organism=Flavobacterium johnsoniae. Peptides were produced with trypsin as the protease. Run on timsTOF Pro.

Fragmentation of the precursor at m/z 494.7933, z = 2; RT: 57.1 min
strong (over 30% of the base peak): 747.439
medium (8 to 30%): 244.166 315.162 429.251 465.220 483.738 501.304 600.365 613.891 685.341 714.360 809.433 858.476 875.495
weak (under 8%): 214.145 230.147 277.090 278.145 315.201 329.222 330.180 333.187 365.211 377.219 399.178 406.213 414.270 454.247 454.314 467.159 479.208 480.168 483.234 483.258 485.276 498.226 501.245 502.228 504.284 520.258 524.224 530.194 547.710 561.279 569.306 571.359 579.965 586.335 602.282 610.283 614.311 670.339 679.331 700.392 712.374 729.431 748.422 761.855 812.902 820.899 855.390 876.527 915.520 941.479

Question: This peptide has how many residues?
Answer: Number of residues: 9.

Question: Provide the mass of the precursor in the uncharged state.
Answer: That works out to 987.572 Da: (m/z − 1.00728) × 2.

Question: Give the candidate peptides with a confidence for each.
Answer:
#1 IQFVSGLPK [very strong]

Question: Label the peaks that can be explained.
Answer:
244.166 → y2
414.270 → y4
429.251 → y8-H2O^2
501.304 → y5
600.365 → y6
729.431 → y7-H2O
747.439 → y7
858.476 → y8-NH3
875.495 → y8

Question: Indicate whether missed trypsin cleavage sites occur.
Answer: Missed cleavages: none.

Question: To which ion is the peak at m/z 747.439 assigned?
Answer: That peak, m/z 747.439, is y7: the last 7 residues (FVSGLPK), charge 1+.

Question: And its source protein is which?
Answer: Acetate--CoA ligase (SAMN05444388_110127, A0A1M5SU46), residues 585 to 593 (other genes whose proteins hold it: 1).